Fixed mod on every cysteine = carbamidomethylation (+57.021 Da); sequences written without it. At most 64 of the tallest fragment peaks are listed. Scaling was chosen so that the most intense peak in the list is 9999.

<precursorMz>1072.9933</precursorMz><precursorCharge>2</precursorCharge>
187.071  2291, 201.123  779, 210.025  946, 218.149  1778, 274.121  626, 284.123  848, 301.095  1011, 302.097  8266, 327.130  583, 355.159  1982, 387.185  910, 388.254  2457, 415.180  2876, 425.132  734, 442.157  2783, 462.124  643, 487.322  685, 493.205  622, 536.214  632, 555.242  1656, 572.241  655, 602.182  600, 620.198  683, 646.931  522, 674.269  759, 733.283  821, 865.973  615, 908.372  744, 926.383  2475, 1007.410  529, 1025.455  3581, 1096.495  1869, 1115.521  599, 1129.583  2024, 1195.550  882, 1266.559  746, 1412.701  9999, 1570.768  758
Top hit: DADLCSAPGEASSYYAVAVAK
Match probability: 0.90
Mods: only the fixed ones | Formula: C92H141N23O34S | Monoisotopic mass: 2143.9732 Da | Mass error: -0.5 ppm | Backbone bonds with an ion: 9 of 20 | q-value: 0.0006 | Peptide ends: one end was not made by the enzyme | Residues the ladder does not order: D1-A2, S6-A7, P8-E10, A11-A16, A18-V19, A20-K21
Assignments:
- 218.15: y2
- 388.25: y4
- 487.32: y5
- 1129.58: y11
- 1412.70: y14
- 1570.77: y16
- 187.07: b2
- 302.10: b3
- 415.18: b4
- 733.28: b7
- 201.12: y2-NH3
- 387.19: a4
- 274.12: internal LC
- 284.12: internal PGE
- 327.13: internal YY
- 355.16: internal APGE

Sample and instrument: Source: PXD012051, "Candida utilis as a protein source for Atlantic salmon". Source organism: Salmo salar. Recorded for this sample: material: blood plasma. Protein cleavage by trypsin. Measured on Q Exactive.